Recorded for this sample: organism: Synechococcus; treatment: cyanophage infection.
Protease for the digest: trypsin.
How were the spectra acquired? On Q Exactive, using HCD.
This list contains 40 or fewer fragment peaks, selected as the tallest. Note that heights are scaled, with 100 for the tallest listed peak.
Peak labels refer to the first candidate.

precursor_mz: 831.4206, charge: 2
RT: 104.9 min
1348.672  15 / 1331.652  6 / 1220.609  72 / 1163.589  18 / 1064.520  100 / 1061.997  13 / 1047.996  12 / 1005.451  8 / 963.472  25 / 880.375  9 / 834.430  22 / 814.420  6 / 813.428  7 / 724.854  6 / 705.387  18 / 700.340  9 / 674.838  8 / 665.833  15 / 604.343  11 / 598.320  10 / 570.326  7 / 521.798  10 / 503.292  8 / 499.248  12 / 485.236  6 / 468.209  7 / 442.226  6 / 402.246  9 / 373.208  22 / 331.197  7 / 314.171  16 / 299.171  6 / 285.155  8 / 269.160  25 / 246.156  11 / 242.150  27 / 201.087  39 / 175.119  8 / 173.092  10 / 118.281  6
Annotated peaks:
175.119  y1
246.156  y2
402.246  y4
503.292  y5
604.343  y6
705.387  y7
834.430  y8
963.472  y9
1064.520  y10
1163.589  y11
1220.609  y12
1348.672  y13
674.838  y13++
201.087  b2
314.171  b3
442.226  b4
499.248  b5
598.320  b6
1331.652  y13-NH3
665.833  y13-H2O++
173.092  a2
570.326  a6
242.150  IQ internal
285.155  QGV internal
299.171  IQG internal
Proposed sequence: AEIQGVTEETTTGVAR 99%
Mods: none
Monoisotopic mass: 1660.8268 Da
Precursor error: -0.1 ppm